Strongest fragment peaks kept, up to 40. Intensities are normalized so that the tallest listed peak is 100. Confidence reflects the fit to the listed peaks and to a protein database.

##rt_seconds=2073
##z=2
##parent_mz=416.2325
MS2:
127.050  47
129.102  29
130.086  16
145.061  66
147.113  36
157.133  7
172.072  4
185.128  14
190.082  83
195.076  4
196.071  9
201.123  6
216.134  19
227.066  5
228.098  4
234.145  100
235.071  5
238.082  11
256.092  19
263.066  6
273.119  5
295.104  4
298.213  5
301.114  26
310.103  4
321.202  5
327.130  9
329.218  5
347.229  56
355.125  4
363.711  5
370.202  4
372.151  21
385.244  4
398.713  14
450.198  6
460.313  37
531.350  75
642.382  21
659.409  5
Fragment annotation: 147.113 y1 | 234.145 y2 | 347.229 y3 | 460.313 y4 | 531.350 y5 | 659.409 y6 | 301.114 b2 | 372.151 b3 | 129.102 y1-H2O | 130.086 y1-NH3 | 216.134 y2-H2O | 329.218 y3-H2O | 642.382 y6-NH3 | 321.202 y6-H2O²⁺ | 355.125 b3-NH3 | 145.061 a1 | 273.119 a2 | 157.133 internal AL-CO | 185.128 internal AL | 201.123 internal LS | 298.213 internal ALL | 385.244 internal ALLS
Leading candidate: (+57.02)-DQALLSK
Match probability: 0.85
Could also be: something unlisted (0.15)
PTMs: carbamidomethylation on the N-terminus
Theoretical neutral mass: 830.4498 Da
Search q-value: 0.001

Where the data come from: Digest: trypsin. Fragmentation: HCD; instrument: Orbitrap Exploris 480.